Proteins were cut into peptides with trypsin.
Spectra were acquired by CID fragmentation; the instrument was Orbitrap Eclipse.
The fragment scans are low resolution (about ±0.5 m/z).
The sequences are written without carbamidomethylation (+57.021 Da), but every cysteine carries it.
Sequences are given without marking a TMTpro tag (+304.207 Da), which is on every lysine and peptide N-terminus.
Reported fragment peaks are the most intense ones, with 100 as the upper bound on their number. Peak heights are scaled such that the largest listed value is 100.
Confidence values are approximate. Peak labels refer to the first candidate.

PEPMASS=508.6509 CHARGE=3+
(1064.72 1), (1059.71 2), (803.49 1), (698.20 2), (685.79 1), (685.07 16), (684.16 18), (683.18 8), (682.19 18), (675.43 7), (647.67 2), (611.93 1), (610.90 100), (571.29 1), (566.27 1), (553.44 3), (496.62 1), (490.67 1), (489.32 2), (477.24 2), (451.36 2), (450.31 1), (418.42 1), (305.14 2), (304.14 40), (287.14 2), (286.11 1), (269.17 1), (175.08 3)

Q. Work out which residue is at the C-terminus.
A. R = arginine.

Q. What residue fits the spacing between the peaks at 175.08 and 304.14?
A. The two peaks differ by 129.06; this matches glutamate (E), residue mass 129.04.

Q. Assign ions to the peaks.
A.
y1: 175.08
y2: 304.14
b5^2: 553.44
b6^2: 610.90
b7^2: 675.43

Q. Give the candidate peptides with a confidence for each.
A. LAALKDER
ID confidence: firm, 98%